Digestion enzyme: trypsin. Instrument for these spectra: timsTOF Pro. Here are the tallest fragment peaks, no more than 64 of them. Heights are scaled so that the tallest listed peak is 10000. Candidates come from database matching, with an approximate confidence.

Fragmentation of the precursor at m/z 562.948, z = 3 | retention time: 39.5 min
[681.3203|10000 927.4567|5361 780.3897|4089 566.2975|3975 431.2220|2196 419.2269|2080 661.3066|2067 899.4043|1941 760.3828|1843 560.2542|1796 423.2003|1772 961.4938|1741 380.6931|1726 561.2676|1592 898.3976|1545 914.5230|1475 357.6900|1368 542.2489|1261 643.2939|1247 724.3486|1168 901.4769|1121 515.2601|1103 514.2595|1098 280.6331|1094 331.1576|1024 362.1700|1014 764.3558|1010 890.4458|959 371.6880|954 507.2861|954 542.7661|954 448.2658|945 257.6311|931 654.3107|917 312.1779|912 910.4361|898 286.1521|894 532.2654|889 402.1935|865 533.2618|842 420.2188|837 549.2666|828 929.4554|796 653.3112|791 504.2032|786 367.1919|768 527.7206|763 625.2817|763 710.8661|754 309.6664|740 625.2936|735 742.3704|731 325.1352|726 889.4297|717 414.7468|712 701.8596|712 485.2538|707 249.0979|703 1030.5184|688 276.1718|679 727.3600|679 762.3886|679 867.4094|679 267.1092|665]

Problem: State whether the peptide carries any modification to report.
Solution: No, none.

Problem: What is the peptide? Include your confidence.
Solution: EHGVHTVFVDFGNTK (firm, 99%)

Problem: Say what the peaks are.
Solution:
419.2269 y4
566.2975 y5
681.3203 y6
780.3897 y7
927.4567 y8
710.8661 y13^2+
267.1092 b2
423.2003 b4
560.2542 b5
280.6331 b5^2+
661.3066 b6
331.1576 b6^2+
760.3828 b7
380.6931 b7^2+
561.2676 b10^2+
402.1935 y4-NH3
549.2666 y5-NH3
762.3886 y7-H2O
910.4361 y8-NH3
701.8596 y13-H2O^2+
249.0979 b2-H2O
542.2489 b5-H2O
643.2939 b6-H2O
742.3704 b7-H2O
371.6880 b7-H2O^2+
889.4297 b8-H2O
654.3107 b12-H2O^2+
532.2654 a5
362.1700 int FVD
485.2538 int HTVF

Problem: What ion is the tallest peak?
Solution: You are looking at y6 at m/z 681.3203, which corresponds to the last 6 residues (DFGNTK), charge 1+.

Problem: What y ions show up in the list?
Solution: y4, y5, y6, y7, y8 and y13.